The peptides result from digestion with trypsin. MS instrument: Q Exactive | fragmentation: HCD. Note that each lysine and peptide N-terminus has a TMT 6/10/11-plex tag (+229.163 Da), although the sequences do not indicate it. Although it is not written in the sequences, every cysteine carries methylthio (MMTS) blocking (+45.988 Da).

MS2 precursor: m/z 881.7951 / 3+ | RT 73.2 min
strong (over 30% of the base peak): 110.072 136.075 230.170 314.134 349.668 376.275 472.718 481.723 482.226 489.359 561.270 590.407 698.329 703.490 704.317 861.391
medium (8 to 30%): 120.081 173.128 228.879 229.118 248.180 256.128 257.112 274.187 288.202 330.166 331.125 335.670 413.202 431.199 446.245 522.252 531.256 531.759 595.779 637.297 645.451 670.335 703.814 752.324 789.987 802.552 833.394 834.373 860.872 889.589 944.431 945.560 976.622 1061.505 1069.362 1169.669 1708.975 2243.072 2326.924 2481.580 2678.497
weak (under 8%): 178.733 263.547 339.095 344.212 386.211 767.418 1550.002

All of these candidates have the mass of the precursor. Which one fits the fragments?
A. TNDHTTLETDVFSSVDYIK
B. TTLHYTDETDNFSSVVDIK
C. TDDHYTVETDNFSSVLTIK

Candidate C.

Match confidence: 0.99
Fragment matches: {"imm(H)": 110.072, "imm(F)": 120.081, "imm(Y)": 136.075, "int(VE)": 229.118, "whole tag": 230.170, "int(TVE)": 330.166, "int(TDN)": 331.125, "b4^2": 349.668, "y1": 376.275, "b5^2": 431.199, "b2": 446.245, "b6-18^2": 472.718, "b6^2": 481.723, "b6^2 iso1": 482.226, "y2": 489.359, "b7-18^2": 522.252, "b7^2": 531.256, "b7^2 iso1": 531.759, "b3": 561.270, "y3": 590.407, "b8^2": 595.779, "b9-18^2": 637.297, "a4": 670.335, "b4": 698.329, "y4": 703.490, "b10^2": 703.814, "b10^2 iso1": 704.317, "b11-17^2": 752.324, "y5": 802.552, "a5": 833.394, "b12^2": 834.373, "b5": 861.391, "y6": 889.589, "b6-18": 944.431, "y7": 976.622, "b7": 1061.505}